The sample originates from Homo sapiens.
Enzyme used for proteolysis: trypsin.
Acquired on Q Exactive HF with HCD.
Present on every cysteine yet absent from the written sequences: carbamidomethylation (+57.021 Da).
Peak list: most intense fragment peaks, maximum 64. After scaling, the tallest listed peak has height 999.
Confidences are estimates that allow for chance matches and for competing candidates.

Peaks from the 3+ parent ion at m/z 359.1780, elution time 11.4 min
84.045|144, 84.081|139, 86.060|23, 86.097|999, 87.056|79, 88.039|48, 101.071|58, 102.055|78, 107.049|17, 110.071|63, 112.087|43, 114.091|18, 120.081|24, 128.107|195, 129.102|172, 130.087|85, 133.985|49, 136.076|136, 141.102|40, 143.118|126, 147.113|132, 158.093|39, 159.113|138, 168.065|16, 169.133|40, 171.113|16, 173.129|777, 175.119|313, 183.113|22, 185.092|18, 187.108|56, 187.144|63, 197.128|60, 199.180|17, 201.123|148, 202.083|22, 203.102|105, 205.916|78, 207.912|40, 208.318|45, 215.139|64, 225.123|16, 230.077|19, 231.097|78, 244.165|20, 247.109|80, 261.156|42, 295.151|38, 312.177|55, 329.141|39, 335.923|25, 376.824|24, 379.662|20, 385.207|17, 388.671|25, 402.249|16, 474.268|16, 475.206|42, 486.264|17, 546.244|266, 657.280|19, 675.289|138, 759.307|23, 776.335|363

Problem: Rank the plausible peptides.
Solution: VSITEAM(+31.99)HR
Confidence in the match: strong, 90%
Could also be: none

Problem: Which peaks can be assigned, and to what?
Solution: 84.045 [imm E-H2O], 86.097 [imm L/I], 102.055 [imm E], 110.071 [imm H], 112.087 [imm R-NH3], 158.093 [y1-NH3], 159.113 [a2], 173.129 [SI-CO internal], 175.119 [y1], 183.113 [SI-H2O internal], 187.108 [b2], 187.144 [IT-CO internal], 197.128 [IT-H2O internal], 201.123 [SI internal], 203.102 [TE-CO internal], 215.139 [IT internal], 231.097 [TE internal], 295.151 [y2-NH3], 312.177 [y2], 329.141 [y5-H2O²⁺], 379.662 [y6-H2O²⁺], 388.671 [y6²⁺], 475.206 [y3], 546.244 [y4], 657.280 [y5-H2O], 675.289 [y5], 759.307 [y6-NH3], 776.335 [y6]